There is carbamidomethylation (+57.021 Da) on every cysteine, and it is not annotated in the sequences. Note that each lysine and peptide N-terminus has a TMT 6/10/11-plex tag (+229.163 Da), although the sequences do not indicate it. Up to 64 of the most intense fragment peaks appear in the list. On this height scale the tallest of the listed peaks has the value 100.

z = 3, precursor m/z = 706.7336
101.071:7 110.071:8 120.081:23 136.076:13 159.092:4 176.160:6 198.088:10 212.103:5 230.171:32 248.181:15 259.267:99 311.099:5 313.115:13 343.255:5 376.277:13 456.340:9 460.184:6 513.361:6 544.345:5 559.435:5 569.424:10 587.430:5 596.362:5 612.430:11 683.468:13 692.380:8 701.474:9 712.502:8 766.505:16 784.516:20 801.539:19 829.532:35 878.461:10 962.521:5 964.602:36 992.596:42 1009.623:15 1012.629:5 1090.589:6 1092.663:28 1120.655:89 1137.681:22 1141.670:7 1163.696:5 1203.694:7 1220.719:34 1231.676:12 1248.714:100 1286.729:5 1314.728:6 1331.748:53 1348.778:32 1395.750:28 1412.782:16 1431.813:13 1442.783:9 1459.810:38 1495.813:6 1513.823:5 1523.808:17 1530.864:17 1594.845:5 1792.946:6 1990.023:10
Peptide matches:
  LLLNTVEEVWKDGGS 0.90
Monoisotopic mass: 2117.1774 Da | Mass error: +0.7 ppm | Protein match: Uncharacterized protein YcgL (ycgL, P94389) | Location: 246-260 | Taxon: Bacillus subtilis | Observed mass: 2117.179 Da | Order not fixed by the main ion series: V6-E7, K11-S15
Ions assigned:
m/z 159.092: immonium W
m/z 230.171: tag ion
m/z 343.255: b(1)
m/z 456.340: b(2)
m/z 569.424: b(3)
m/z 683.468: b(4)
m/z 692.380: y(5)
m/z 766.505: b(5)-H2O
m/z 784.516: b(5)
m/z 878.461: y(6)
m/z 1012.629: b(7)
m/z 1141.670: b(8)

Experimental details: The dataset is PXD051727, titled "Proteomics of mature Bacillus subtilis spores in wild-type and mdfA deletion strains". Organism(s): Bacillus subtilis PY79. Sample details: strain: PY79; material: mature spores; extract: high pH reversed-phase peptide fraction; fraction: 5. Proteolysis was carried out with trypsin. Instrument for these spectra: Orbitrap Fusion.